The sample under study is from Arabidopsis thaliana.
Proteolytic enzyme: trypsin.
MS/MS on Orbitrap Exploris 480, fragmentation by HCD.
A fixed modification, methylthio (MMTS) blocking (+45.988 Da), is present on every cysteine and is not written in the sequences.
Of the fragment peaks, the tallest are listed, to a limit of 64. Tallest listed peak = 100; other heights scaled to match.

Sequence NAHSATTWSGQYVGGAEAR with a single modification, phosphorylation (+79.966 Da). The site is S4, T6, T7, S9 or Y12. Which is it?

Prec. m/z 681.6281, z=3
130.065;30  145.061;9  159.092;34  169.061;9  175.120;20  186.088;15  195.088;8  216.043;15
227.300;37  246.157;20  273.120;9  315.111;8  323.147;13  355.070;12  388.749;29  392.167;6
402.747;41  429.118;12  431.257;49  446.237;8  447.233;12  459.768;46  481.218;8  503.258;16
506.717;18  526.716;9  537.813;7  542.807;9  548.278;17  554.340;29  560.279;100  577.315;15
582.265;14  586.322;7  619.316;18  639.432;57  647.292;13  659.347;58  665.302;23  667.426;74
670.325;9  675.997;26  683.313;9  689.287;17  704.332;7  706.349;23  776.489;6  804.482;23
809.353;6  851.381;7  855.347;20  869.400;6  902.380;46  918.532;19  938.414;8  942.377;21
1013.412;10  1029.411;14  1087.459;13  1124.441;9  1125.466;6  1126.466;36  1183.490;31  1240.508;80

The modified residue is Y12: NAHSATTWSGQY(ph)VGGAEAR. When tested against y8+ at 902.380 and y10+ at 1087.459, the placement at Y12 holds and the placement at S9 does not. Supporting ion data: b7+ at 683.313, y8+ at 902.380 and y10+ at 1087.459. Fit: Y12, not T7. Judged by b6+ at 582.265, y8+ at 902.380 and y10+ at 1087.459, the fit is to Y12 and not to T6.

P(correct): 99%
What each peak is: immonium W 159.092, b2-NH3+ 169.061, y1+ 175.120, b2+ 186.088, immonium Y(ph) 216.043, y2+ 246.157, internal SGQ 273.120, b3+ 323.147, b4-H2O+ 392.167, internal GQY(ph) 429.118, y4+ 446.237, b5+ 481.218, y5+ 503.258, y9-H2O++ 506.717, y6+ 560.279, b6+ 582.265, y7+ 659.347, b7-H2O+ 665.302, b7+ 683.313, b8-H2O+ 851.381, b8+ 869.400, y8+ 902.380, b9-H2O+ 938.414, y9-NH3+ 1013.412, y10+ 1087.459